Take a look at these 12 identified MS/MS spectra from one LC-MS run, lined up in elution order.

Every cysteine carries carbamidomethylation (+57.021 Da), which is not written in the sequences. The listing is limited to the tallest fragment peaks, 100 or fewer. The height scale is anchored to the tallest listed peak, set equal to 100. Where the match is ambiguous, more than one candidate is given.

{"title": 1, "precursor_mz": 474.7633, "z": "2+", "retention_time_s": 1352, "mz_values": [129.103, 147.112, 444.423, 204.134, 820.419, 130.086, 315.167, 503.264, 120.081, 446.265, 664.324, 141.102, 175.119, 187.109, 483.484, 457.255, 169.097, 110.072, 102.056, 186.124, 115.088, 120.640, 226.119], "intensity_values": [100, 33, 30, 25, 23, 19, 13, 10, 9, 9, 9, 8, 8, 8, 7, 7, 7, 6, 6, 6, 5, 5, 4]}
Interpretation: KGVSMIEGK
Assignment confidence: secure
Backbone bonds with an ion: 6 of 8
Fragment matches: 102.056 (imm(E)); 129.103 (y1-H2O); 130.086 (y1-NH3); 147.112 (y1); 169.097 (b2-NH3); 186.124 (b2); 187.109 (y2-NH3); 204.134 (y2); 315.167 (y3-H2O); 446.265 (y4); 503.264 (b5); 664.324 (y6); 820.419 (y8)

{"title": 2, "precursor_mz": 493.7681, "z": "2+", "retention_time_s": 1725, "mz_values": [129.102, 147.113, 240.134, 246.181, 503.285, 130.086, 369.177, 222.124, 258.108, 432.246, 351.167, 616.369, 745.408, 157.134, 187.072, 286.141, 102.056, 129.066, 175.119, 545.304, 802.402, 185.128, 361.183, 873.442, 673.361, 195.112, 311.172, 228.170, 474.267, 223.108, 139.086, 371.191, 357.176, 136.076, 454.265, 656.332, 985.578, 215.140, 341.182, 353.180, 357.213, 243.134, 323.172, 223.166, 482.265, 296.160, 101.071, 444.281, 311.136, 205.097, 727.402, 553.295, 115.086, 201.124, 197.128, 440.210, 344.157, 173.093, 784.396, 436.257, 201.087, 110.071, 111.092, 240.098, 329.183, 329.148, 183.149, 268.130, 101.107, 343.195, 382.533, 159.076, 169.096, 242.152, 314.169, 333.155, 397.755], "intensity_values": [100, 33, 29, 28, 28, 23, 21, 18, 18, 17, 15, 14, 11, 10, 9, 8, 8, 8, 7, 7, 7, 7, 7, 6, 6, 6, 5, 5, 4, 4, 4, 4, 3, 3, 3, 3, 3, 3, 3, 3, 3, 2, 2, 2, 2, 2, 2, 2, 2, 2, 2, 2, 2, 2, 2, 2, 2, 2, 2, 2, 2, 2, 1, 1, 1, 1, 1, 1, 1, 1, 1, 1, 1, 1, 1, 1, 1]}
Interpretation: LAEQALGER
Assignment confidence: probable
Backbone bonds with an ion: 7 of 8
Fragment matches: 101.071 (imm(Q)); 102.056 (imm(E)); 157.134 (a2); 175.119 (y1); 185.128 (b2); 296.160 (b3-H2O); 314.169 (b3); 344.157 (y3-NH3); 361.183 (y3); 474.267 (y4); 545.304 (y5); 656.332 (y6-NH3); 673.361 (y6); 784.396 (y7-H2O); 802.402 (y7); 873.442 (y8)

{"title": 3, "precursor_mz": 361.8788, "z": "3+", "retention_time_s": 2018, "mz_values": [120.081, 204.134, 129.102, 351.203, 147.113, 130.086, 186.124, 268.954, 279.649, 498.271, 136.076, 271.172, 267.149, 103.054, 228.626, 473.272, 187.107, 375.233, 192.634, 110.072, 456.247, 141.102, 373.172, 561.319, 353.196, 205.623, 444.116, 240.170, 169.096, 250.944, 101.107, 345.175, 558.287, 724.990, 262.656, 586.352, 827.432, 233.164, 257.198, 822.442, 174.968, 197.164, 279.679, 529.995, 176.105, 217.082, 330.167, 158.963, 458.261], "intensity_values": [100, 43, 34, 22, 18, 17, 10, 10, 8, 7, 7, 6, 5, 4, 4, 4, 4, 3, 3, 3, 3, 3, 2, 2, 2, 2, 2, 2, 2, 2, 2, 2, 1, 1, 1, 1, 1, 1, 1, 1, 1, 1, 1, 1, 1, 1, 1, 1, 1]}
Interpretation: KKTDLFFGK
Assignment confidence: secure
Backbone bonds with an ion: 6 of 8
Fragment matches: 101.107 (a1); 120.081 (imm(F)); 129.102 (b2(2+)); 130.086 (y1-NH3); 147.113 (y1); 176.105 (y3(2+)); 186.124 (y2-H2O); 187.107 (y2-NH3); 204.134 (y2); 217.082 (int(TD)); 228.626 (b4-NH3(2+)); 240.170 (b2-NH3); 257.198 (b2); 330.167 (int(TDL)); 345.175 (int(KTD)); 351.203 (y3); 456.247 (b4-NH3); 458.261 (int(KTDL)); 473.272 (b4); 498.271 (y4); 586.352 (b5); 827.432 (y7)

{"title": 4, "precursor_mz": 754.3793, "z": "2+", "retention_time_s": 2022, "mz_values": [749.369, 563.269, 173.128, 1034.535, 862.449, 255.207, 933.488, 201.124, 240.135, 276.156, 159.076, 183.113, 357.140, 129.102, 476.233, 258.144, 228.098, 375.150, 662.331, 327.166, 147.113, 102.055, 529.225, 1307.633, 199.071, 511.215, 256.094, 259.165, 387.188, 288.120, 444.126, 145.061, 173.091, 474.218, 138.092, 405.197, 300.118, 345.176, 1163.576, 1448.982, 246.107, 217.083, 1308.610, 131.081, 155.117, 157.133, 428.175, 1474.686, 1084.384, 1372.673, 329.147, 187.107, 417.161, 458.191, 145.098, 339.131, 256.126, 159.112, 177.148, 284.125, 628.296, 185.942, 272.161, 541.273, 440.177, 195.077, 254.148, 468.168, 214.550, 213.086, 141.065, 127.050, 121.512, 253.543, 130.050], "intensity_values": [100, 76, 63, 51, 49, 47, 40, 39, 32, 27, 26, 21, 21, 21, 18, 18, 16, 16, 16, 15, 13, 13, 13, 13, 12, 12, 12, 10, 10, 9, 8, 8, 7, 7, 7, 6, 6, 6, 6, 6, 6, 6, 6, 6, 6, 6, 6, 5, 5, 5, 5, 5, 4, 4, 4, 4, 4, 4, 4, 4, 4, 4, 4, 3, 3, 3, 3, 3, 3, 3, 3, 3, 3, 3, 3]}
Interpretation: VTGSETAISVSAEEK
Assignment confidence: secure
Backbone bonds with an ion: 13 of 14
Fragment matches: 102.055 (imm(E)); 127.050 (int(GS-H2O)); 129.102 (y1-H2O); 131.081 (int(TG-CO)); 141.065 (int(TG-H2O)); 145.061 (int(GS)); 145.098 (int(TA-CO)); 147.113 (y1); 159.076 (int(TG)); 159.112 (int(SV-CO)); 173.091 (int(TA)); 173.128 (a2); 183.113 (b2-H2O); 187.107 (int(SV)); 199.071 (int(SE-H2O)); 201.124 (b2); 217.083 (int(SE)); 228.098 (int(TGS-H2O)); 240.135 (b3-H2O); 246.107 (int(TGS)); 254.148 (int(AIS-H2O)); 258.144 (b3); 272.161 (int(AIS)); 276.156 (y2); 288.120 (int(SAE)); 327.166 (b4-H2O); 345.176 (b4); 375.150 (int(TGSE)); 387.188 (y3-H2O); 405.197 (y3); 417.161 (int(SAEE)); 474.218 (b5); 476.233 (y4); 563.269 (y5); 628.296 (b7-H2O); 662.331 (y6); 749.369 (y7); 862.449 (y8); 933.488 (y9); 1034.535 (y10); 1163.576 (y11); 1307.633 (y13)

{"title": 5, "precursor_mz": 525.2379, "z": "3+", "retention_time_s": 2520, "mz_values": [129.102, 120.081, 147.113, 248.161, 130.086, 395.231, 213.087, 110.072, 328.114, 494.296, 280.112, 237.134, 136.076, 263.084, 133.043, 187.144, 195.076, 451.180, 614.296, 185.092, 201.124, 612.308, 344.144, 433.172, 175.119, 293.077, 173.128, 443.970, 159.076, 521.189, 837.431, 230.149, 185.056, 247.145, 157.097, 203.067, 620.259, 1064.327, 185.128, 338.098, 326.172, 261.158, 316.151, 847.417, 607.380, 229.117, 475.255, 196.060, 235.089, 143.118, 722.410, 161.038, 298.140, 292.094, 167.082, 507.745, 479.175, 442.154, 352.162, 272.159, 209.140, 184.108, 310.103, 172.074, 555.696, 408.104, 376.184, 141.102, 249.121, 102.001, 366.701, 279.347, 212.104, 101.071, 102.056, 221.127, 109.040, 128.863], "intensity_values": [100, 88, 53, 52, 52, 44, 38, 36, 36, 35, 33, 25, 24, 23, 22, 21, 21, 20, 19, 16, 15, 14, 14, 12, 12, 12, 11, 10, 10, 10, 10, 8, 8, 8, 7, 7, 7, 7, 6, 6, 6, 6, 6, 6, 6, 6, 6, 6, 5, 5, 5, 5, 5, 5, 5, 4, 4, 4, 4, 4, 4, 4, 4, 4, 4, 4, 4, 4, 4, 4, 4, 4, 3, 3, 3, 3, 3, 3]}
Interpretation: CFDDPDIVHVDNK
Assignment confidence: probable
Backbone bonds with an ion: 5 of 12
Fragment matches: 110.072 (imm(H)); 120.081 (imm(F)); 129.102 (y1-H2O); 130.086 (y1-NH3); 133.043 (a1); 147.113 (y1); 261.158 (y2); 280.112 (a2); 298.140 (y5-NH3(2+)); 326.172 (int(PDI)); 328.114 (int(DDP)); 352.162 (int(HVD)); 376.184 (y3); 475.255 (y4); 612.308 (y5)
Apparently also in the isolation window: NPDDIVFTK, 2+, precursor 524.77. Ions: 212.104 (b2); 248.161 (y2); 395.231 (y3); 494.296 (y4); 607.380 (y5); 722.410 (y6)

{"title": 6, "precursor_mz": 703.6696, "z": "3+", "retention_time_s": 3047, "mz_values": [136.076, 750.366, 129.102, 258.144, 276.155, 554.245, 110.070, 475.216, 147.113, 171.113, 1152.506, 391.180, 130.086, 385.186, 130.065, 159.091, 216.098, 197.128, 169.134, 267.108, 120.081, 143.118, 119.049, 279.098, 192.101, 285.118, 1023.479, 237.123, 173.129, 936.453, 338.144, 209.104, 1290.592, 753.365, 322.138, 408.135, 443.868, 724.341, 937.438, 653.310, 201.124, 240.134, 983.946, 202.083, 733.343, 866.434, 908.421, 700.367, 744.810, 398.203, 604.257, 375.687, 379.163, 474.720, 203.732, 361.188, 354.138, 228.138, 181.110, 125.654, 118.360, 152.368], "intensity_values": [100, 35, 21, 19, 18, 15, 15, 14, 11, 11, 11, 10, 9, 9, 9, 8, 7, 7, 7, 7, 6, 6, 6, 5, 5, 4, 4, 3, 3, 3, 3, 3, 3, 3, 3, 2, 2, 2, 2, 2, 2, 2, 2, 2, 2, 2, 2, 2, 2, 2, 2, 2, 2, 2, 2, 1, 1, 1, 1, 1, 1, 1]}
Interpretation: LGYTNSIAHESWPVYDEK
Assignment confidence: secure
Backbone bonds with an ion: 10 of 17
Fragment matches: 110.070 (imm(H)); 129.102 (y1-H2O); 130.086 (y1-NH3); 136.076 (imm(Y)); 143.118 (a2); 147.113 (y1); 159.091 (imm(W)); 169.134 (int(PV-CO)); 171.113 (b2); 173.129 (int(SI-CO)); 181.110 (int(AH-CO)); 197.128 (int(PV)); 201.124 (int(SI)); 202.083 (int(NS)); 209.104 (int(AH)); 216.098 (int(TN)); 258.144 (y2-H2O); 267.108 (int(HE)); 276.155 (y2); 279.098 (int(YD)); 322.138 (int(GYT)); 338.144 (int(AHE)); 354.138 (int(HES)); 375.687 (y6(2+)); 379.163 (int(YTN)); 391.180 (y3); 475.216 (int(PVYD)); 554.245 (y4); 604.257 (int(PVYDE)); 653.310 (y5); 733.343 (y6-NH3); 750.366 (y6); 908.421 (b16-H2O(2+)); 936.453 (y7); 1023.479 (y8); 1152.506 (y9)

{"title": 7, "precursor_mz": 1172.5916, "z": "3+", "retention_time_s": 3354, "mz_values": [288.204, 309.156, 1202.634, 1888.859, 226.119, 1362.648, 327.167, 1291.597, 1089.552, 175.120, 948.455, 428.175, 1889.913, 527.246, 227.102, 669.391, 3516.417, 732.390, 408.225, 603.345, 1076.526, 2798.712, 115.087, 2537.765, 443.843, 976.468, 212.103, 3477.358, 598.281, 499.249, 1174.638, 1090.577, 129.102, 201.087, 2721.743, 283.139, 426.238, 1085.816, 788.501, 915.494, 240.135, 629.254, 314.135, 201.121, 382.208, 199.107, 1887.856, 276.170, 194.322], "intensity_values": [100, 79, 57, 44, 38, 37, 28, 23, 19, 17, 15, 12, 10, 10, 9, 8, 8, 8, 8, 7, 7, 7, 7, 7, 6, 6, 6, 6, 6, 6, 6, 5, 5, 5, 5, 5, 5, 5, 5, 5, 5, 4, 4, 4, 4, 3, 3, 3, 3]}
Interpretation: VSAEFKGQEILPQTVPESNVASQQSEESLDIR
Assignment confidence: probable
Backbone bonds with an ion: 12 of 31
Fragment matches: 175.120 (y1); 199.107 (int(PE-CO)); 201.087 (int(AE)); 201.121 (int(TV)); 226.119 (int(PQ)); 227.102 (int(PE)); 240.135 (b3-H2O); 276.170 (int(FK)); 288.204 (y2); 309.156 (int(PQT-H2O)); 314.135 (int(PES)); 327.167 (int(PQT)); 428.175 (int(PESN)); 527.246 (int(PESNV)); 598.281 (int(PESNVA)); 603.345 (y5); 732.390 (y6); 948.455 (y8); 976.468 (b9); 1076.526 (y9); 1089.552 (b10); 1174.638 (a11); 1202.634 (b11); 1291.597 (y11); 1362.648 (y12); 1888.859 (y17)

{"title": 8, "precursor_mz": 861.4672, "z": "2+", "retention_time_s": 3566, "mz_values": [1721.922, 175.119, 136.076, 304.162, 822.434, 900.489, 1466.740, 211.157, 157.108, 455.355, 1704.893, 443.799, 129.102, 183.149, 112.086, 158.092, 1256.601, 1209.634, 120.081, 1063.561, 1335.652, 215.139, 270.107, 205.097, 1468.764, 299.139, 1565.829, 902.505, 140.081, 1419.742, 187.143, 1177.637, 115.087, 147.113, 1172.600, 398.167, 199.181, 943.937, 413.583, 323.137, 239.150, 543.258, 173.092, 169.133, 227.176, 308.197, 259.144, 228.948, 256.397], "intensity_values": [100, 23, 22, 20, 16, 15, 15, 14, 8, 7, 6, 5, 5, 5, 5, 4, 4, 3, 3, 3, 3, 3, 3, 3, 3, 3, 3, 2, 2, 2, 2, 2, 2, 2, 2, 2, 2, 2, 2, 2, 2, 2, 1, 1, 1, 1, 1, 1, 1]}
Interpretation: RVPLYGVDYLIEER
Assignment confidence: secure
Backbone bonds with an ion: 7 of 13
Fragment matches: 112.086 (imm(R-NH3)); 136.076 (imm(Y)); 157.108 (y1-H2O); 158.092 (y1-NH3); 175.119 (y1); 239.150 (b2-NH3); 304.162 (y2); 822.434 (y6); 900.489 (b8); 1063.561 (b9); 1256.601 (y10); 1466.740 (y12); 1565.829 (y13); 1721.922 (parent)

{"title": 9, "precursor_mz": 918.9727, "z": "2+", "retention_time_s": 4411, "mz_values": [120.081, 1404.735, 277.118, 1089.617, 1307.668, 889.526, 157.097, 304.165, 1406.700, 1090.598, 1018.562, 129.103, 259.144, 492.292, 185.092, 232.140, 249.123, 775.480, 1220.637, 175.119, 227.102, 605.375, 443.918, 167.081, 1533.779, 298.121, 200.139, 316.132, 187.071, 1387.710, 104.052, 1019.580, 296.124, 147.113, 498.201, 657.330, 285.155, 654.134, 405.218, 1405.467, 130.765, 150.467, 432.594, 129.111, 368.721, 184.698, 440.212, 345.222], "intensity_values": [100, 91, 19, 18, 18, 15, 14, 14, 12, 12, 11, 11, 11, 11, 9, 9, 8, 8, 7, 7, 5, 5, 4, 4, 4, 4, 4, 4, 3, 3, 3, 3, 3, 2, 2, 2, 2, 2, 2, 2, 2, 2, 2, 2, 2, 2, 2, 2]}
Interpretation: GVFEPSMAENGLIFLGR
Assignment confidence: secure
Backbone bonds with an ion: 14 of 16
Fragment matches: 104.052 (imm(M)); 120.081 (imm(F)); 129.103 (a2); 157.097 (b2); 167.081 (int(PS-H2O)); 175.119 (y1); 185.092 (int(PS)); 227.102 (int(EP)); 232.140 (y2); 249.123 (int(FE-CO)); 277.118 (int(FE)); 285.155 (int(NGL)); 298.121 (int(PSM-H2O)); 304.165 (b3); 316.132 (int(PSM)); 345.222 (y3); 492.292 (y4); 605.375 (y5); 775.480 (y7); 889.526 (y8); 1018.562 (y9); 1089.617 (y10); 1220.637 (y11); 1307.668 (y12); 1387.710 (y13-NH3); 1404.735 (y13); 1533.779 (y14)

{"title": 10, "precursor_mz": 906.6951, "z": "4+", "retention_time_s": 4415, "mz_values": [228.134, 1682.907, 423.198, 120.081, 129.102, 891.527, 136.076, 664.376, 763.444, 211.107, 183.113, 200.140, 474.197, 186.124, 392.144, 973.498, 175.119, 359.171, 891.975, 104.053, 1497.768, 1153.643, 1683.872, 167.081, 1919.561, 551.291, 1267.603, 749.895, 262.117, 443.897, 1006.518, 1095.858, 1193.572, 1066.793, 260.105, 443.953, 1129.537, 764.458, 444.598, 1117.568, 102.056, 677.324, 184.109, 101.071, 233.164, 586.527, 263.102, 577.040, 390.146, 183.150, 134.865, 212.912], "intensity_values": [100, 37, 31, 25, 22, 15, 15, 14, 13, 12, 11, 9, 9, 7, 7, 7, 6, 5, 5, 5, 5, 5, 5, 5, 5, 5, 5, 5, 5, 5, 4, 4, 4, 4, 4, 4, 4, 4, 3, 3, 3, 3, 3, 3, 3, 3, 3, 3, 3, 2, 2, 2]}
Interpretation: INIPNFDEFMQNSEYVGKGSAEFDKVINVYR
Assignment confidence: probable
Backbone bonds with an ion: 10 of 30
Fragment matches: 101.071 (imm(Q)); 102.056 (imm(E)); 104.053 (imm(M)); 120.081 (imm(F)); 136.076 (imm(Y)); 175.119 (y1); 186.124 (int(GK)); 200.140 (a2); 211.107 (b2-NH3); 228.134 (b2); 260.105 (int(MQ)); 262.117 (int(NF)); 263.102 (int(FD)); 359.171 (int(PNF)); 392.144 (int(FDE)); 474.197 (int(PNFD)); 551.291 (y4); 664.376 (y5); 763.444 (y6); 891.527 (y7); 1129.537 (y20-NH3(2+)); 1153.643 (y9); 1193.572 (y21-NH3(2+)); 1267.603 (y22(2+)); 1497.768 (y13); 1682.907 (y15)

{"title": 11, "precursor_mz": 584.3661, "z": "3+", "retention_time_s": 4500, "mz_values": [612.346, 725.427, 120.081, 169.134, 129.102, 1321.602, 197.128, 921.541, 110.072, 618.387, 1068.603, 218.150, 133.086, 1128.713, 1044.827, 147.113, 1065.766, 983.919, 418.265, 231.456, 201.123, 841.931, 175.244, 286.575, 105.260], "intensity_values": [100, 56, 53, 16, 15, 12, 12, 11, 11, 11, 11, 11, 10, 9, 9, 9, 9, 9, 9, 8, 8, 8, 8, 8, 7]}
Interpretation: RLNIDIPVVILSSIAK
Assignment confidence: probable
Backbone bonds with an ion: 7 of 15
Fragment matches: 129.102 (y1-H2O); 147.113 (y1); 169.134 (int(PV-CO)); 197.128 (int(PV)); 201.123 (y2-NH3); 218.150 (y2); 418.265 (y4); 612.346 (b5); 618.387 (y6); 725.427 (b6); 921.541 (b8)

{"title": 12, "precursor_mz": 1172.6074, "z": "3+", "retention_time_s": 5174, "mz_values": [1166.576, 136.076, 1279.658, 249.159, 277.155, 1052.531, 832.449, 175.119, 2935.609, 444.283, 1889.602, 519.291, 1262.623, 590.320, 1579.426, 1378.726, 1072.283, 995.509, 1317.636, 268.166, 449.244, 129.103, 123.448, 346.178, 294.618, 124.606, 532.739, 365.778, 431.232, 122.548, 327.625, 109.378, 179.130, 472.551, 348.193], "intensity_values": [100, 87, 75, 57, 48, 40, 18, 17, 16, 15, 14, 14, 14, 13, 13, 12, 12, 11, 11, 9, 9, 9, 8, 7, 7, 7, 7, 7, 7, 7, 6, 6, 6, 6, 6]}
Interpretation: YLATLETNQAEVKGDLYDLVLNGYELASGSIR
Assignment confidence: probable
Backbone bonds with an ion: 12 of 31
Fragment matches: 136.076 (imm(Y)); 175.119 (y1); 249.159 (a2); 277.155 (b2); 348.193 (b3); 431.232 (b4-H2O); 449.244 (b4); 519.291 (y5); 590.320 (y6); 832.449 (y8); 995.509 (y9); 1052.531 (y10); 1166.576 (y11); 1262.623 (y12-NH3); 1279.658 (y12); 1378.726 (y13)

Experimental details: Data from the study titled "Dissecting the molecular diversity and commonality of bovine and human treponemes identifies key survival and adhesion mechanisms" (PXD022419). Conditions of this sample: material: cell pellet. Protease: trypsin. The data come from Q Exactive.